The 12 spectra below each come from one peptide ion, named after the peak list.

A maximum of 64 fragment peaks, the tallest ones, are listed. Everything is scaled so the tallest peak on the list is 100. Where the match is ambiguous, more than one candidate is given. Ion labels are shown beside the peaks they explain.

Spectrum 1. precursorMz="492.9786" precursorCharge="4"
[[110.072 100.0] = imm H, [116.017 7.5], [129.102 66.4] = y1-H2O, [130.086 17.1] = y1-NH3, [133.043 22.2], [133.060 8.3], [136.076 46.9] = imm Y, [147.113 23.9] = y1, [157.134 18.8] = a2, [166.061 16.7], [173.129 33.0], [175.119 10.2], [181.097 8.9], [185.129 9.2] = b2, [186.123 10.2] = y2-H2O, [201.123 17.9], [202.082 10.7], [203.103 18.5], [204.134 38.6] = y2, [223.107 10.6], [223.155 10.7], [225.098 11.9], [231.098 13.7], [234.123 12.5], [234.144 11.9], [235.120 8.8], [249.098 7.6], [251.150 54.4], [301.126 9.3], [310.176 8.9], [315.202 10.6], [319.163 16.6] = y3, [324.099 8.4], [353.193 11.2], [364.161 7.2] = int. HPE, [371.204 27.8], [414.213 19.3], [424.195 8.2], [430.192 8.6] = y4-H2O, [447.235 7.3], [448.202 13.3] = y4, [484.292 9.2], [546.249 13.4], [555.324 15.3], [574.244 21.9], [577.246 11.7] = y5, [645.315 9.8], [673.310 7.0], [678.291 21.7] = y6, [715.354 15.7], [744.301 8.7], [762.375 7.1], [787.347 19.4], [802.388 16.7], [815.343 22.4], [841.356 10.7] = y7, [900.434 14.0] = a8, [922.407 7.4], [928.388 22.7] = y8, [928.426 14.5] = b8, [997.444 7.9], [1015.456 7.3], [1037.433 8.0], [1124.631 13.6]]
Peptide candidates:
- LADQHPEHLSYTEEDGK: 99%
Formula: C84H125N23O32; Bonds covered: 10 of 16; Observed mass: 1967.885 Da

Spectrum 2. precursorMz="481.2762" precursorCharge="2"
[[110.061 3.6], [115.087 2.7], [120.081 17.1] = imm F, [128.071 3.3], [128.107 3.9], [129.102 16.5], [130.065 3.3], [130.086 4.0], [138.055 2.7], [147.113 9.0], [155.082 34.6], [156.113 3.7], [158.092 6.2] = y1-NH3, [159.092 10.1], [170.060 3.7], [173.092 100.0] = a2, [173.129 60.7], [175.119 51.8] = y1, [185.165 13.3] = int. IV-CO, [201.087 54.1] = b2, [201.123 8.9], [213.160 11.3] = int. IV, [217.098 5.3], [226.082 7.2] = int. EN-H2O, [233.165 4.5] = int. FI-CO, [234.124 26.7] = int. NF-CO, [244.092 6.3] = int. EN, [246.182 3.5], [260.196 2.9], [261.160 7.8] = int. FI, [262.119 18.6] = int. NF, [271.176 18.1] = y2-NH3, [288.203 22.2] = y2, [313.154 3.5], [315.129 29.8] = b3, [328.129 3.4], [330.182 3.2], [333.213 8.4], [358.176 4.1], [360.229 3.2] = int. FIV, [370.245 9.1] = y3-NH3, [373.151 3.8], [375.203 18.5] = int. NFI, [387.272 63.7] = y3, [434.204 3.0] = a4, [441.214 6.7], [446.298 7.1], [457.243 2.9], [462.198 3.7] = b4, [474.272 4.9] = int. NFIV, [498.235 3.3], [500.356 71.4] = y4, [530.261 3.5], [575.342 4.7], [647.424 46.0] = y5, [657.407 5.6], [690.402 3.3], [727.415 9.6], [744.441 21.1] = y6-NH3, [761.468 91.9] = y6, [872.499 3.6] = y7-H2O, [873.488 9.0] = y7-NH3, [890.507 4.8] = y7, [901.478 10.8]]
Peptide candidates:
- AENFIVLR: 99%
Formula: C44H72N12O12; Bonds covered: 7 of 7; Observed mass: 960.538 Da

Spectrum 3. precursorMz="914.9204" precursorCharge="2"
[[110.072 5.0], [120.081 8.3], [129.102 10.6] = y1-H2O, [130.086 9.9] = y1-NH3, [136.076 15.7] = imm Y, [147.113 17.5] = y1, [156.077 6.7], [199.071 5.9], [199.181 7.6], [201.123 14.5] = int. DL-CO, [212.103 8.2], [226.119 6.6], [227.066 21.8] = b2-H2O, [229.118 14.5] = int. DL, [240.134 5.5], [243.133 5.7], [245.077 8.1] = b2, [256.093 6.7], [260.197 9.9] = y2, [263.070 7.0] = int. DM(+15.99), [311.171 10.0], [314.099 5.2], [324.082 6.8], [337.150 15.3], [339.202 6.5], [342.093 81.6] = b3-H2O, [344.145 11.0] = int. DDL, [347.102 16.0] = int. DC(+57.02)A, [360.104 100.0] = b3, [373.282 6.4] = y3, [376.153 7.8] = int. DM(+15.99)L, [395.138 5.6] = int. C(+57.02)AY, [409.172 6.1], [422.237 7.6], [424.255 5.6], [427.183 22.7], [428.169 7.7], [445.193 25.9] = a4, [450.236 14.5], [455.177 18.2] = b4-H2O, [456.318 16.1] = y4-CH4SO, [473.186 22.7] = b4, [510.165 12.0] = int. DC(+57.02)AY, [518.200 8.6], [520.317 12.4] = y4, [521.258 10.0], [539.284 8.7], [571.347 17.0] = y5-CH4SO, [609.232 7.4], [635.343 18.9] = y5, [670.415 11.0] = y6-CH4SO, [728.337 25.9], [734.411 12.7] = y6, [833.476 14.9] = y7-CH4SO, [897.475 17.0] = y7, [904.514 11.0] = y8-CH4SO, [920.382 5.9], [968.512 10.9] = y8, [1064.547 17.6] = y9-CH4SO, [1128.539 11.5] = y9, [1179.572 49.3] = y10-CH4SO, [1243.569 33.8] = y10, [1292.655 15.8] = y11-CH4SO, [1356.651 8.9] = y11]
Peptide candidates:
- EDDLIDC(+57.02)AYVDM(+15.99)LLK: 99%
Formula: C78H125N17O29S2; Bonds covered: 13 of 14; Observed mass: 1827.826 Da

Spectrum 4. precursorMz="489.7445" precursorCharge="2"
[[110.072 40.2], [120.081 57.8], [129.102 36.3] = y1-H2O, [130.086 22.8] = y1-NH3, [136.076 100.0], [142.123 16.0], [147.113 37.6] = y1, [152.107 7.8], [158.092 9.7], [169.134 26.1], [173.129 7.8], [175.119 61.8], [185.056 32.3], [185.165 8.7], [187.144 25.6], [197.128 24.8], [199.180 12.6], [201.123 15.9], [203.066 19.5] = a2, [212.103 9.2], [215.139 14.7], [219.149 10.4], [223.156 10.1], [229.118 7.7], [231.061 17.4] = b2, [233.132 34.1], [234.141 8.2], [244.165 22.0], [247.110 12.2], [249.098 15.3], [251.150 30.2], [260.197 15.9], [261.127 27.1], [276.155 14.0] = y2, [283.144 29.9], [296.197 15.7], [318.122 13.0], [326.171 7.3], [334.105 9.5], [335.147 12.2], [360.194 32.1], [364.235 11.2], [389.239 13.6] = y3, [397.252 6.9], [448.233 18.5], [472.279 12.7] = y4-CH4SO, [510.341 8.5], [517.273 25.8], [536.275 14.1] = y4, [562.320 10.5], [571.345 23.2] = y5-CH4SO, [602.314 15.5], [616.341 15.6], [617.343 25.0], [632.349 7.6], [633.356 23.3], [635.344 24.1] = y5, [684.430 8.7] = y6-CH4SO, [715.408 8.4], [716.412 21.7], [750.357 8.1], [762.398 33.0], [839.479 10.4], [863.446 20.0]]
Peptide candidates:
- DDIVM(+15.99)LEK: 99%
Formula: C41H71N9O16S; Bonds covered: 6 of 7; Observed mass: 977.474 Da

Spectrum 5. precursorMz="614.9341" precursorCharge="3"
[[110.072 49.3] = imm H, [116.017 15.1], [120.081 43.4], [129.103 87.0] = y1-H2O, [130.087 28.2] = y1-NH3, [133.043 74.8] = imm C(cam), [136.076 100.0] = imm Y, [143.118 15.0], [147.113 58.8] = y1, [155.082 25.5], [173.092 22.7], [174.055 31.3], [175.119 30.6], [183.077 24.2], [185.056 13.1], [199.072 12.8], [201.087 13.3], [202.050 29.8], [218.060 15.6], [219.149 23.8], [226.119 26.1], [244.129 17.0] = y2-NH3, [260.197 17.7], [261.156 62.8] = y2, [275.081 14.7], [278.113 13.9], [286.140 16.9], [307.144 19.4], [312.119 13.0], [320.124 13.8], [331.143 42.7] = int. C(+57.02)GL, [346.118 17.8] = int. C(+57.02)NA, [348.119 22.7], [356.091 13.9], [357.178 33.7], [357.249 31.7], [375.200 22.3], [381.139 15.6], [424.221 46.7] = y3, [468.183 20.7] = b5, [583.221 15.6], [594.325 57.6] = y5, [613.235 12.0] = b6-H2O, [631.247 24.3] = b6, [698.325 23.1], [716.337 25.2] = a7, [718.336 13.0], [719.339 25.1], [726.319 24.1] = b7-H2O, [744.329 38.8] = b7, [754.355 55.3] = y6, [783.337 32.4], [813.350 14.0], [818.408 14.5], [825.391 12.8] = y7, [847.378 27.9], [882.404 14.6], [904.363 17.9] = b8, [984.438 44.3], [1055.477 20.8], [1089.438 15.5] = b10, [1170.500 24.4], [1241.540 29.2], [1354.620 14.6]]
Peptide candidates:
- DGTGHYLC(+57.02)NAC(+57.02)GLYNK: 99%
Formula: C77H115N23O26S2; Bonds covered: 10 of 15; Observed mass: 1841.780 Da

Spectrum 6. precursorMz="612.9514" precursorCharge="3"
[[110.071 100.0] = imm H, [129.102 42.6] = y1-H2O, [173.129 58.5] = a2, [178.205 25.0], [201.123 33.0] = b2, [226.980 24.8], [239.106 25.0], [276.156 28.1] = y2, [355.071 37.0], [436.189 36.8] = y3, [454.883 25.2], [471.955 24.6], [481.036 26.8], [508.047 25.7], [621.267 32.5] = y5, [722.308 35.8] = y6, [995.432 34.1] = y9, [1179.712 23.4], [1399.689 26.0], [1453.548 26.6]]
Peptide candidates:
- ISSTSHTQTTATANC(+57.02)EK: 90%
Formula: C72H121N23O31S; Bonds covered: 6 of 16; Observed mass: 1835.832 Da

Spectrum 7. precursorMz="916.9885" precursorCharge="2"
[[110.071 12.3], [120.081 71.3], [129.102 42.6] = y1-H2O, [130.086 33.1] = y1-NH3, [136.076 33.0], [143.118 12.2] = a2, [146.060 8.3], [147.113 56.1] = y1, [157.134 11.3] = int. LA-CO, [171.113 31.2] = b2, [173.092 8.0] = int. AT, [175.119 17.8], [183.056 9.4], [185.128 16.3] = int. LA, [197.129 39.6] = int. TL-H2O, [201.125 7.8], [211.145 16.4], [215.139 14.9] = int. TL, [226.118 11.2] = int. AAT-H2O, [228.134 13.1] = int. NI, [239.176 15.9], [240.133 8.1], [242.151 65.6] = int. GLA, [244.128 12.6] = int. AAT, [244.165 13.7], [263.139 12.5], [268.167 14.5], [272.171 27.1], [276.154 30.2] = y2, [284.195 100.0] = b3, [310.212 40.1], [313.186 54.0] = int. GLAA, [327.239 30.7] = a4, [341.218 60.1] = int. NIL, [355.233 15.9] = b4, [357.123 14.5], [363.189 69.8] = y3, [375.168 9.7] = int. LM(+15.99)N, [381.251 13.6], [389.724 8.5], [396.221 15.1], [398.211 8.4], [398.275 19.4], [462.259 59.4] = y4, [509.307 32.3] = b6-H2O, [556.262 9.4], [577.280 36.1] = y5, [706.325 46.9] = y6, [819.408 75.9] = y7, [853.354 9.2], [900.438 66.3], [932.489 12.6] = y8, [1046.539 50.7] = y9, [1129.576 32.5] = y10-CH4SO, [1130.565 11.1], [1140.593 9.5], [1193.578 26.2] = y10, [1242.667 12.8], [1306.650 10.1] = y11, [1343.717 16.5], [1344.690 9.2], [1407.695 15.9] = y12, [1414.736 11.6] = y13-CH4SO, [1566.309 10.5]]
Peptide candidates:
- LGLAATLM(+15.99)NILEDVSEK: 99%
Formula: C79H137N19O28S; Bonds covered: 15 of 16; Observed mass: 1831.962 Da

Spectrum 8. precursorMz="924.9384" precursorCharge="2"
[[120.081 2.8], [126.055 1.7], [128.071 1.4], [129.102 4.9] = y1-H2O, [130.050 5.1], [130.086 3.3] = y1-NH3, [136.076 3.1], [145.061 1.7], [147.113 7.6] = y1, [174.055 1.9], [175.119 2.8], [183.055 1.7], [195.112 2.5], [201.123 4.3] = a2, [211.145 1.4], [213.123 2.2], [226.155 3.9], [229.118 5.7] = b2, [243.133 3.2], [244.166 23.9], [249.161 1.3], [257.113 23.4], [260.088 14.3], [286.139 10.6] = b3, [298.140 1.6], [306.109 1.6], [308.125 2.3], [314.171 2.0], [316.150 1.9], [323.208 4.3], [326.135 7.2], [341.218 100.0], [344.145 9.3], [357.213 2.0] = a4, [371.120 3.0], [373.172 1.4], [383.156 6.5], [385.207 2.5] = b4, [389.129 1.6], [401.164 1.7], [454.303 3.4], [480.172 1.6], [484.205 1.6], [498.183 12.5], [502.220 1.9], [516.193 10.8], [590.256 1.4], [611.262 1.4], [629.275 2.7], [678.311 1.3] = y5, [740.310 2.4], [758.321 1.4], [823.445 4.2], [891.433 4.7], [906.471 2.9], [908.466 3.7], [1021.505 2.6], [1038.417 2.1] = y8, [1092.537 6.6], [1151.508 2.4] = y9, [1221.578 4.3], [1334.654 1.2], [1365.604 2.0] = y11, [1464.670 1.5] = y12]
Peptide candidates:
- DLGVVDVLC(+57.02)EAC(+57.02)EELK: 90%
Formula: C77H129N19O29S2; Bonds covered: 8 of 15; Observed mass: 1847.862 Da

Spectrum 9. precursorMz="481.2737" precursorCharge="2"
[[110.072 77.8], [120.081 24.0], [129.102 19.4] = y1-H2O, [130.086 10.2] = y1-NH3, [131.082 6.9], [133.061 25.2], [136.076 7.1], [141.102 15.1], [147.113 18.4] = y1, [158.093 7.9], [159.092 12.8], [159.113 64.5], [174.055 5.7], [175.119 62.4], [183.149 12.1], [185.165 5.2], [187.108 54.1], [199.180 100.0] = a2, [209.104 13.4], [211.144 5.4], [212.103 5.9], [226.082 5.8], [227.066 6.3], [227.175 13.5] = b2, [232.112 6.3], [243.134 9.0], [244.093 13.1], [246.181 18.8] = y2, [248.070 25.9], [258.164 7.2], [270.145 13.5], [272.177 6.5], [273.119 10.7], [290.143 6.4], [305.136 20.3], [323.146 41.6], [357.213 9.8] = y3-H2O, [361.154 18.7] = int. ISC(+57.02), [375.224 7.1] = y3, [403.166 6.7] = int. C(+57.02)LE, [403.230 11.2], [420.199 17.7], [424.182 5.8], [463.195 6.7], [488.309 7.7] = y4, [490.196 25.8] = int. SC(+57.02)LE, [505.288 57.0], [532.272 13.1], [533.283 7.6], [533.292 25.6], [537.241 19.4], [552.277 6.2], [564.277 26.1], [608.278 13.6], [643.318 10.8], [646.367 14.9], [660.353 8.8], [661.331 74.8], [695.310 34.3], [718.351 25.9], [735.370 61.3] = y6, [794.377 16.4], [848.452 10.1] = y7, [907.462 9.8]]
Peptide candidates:
- LISC(+57.02)LEVK: 99%
Formula: C42H76N10O13S; Bonds covered: 6 of 7; Protein match: Inhibitor of growth protein (LOC118278253, A0A2H1WEQ7); Observed mass: 960.533 Da

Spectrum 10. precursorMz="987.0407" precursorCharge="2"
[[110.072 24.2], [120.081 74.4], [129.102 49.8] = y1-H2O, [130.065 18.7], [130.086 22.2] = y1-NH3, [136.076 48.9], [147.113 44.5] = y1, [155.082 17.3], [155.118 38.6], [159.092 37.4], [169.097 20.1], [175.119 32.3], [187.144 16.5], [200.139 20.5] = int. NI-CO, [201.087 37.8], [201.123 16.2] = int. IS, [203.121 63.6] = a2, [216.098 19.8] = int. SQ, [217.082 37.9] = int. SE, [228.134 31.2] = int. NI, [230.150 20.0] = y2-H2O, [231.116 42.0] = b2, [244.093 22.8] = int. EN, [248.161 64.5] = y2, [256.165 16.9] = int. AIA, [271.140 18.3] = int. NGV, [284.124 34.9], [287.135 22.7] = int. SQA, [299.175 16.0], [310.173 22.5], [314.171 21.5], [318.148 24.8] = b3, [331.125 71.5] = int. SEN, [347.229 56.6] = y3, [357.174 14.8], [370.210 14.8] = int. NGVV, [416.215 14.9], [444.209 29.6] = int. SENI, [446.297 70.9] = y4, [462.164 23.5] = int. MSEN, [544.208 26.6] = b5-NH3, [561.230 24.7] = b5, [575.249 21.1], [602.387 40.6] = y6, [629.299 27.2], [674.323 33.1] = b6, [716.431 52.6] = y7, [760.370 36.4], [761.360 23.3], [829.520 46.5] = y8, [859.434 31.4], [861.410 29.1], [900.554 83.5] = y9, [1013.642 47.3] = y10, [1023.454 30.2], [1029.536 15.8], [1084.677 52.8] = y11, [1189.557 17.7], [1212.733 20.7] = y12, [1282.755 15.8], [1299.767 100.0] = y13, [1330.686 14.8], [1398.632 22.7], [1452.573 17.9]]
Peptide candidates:
- VMSENISQAIALNGVVVTK: 99%
Formula: C85H149N23O28S; Bonds covered: 15 of 18; Observed mass: 1972.067 Da

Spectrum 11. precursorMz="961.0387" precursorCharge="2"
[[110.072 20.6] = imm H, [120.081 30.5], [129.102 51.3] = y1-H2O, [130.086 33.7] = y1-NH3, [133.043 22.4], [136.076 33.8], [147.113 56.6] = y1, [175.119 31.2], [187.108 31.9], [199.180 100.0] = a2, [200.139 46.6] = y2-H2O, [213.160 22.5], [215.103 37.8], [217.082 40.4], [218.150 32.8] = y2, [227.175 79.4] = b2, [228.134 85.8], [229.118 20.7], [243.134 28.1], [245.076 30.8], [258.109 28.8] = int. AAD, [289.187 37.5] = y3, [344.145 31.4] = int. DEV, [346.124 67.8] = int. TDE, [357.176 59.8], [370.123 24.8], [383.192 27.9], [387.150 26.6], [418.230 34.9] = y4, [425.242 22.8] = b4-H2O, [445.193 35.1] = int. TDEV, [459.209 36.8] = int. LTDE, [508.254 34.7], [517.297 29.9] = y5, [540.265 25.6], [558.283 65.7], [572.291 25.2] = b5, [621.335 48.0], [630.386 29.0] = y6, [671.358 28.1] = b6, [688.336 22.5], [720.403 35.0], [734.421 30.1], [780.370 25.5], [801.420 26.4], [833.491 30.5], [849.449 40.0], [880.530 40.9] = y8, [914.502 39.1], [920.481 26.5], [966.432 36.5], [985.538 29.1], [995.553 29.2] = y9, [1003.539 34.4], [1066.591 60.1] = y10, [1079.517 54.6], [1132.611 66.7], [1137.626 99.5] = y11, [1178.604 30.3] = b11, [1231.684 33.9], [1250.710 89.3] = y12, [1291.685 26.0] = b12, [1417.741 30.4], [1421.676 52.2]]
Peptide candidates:
- LLTDEVLAADHLLVEAAK: 99%
Formula: C86H145N21O28; Bonds covered: 14 of 17; Protein match: Protein phosphatase 1L (LOC118273250, A0A2H1WGS4); Observed mass: 1920.063 Da

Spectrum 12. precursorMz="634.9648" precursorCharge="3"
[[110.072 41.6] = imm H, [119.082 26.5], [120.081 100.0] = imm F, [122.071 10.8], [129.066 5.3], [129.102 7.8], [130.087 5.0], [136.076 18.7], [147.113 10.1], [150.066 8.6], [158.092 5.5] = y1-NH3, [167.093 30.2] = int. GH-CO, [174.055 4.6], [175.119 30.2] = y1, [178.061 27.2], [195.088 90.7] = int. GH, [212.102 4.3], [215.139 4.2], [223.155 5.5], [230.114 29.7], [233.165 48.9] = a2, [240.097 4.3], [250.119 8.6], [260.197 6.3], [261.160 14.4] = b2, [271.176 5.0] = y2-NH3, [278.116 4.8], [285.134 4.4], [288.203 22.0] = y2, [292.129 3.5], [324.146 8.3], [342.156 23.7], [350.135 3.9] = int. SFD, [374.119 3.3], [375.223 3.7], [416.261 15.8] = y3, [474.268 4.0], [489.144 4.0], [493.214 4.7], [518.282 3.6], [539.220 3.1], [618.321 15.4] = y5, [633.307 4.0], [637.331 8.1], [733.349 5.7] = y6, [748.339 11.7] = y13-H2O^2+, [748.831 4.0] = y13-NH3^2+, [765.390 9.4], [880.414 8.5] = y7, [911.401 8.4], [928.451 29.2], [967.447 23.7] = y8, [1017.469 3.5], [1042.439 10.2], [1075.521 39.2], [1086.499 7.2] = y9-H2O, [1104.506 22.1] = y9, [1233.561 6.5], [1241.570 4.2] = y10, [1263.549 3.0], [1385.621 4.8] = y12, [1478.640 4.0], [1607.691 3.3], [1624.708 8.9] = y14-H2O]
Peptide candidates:
- FLEQSGHHSFDSDQIR: 99%
Formula: C82H119N25O28; Bonds covered: 11 of 15; Observed mass: 1901.873 Da

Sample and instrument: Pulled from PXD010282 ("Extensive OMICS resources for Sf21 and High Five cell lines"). The study covers Spodoptera frugiperda and Trichoplusia ni. The digestion used trypsin. Note that fragments of known charge are reported as if singly charged.